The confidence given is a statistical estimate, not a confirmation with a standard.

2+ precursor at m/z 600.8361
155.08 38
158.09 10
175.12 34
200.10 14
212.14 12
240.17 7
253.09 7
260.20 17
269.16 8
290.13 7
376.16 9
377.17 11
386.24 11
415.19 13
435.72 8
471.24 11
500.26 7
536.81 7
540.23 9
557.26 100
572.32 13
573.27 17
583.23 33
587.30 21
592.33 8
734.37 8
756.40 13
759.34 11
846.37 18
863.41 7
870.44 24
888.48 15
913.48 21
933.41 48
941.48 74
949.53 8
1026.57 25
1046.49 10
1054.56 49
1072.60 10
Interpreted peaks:
m/z 941.48: b10
m/z 1054.56: b11
m/z 870.44: b9
m/z 913.48: a10
m/z 260.20: y2
m/z 888.48: y8
m/z 200.10: b3
m/z 756.40: b8
m/z 471.24: b10²⁺
m/z 435.72: b9²⁺
m/z 536.81: y10²⁺
Peptide: GAAISRAENALK (confidence 99%)
Modified residues: none
Molecular formula: C50H89N17O17
Matched intensity: 33%
Backbone bonds with an ion: 7 of 11

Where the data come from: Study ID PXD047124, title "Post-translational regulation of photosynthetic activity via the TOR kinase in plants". Species of origin: Nicotiana benthamiana. Recorded for this sample: material: leaf; treatment: vehicle (DMSO). The peptides come from proteins digested with trypsin. Mass spectrometer: Q Exactive. Fragmentation method: HCD.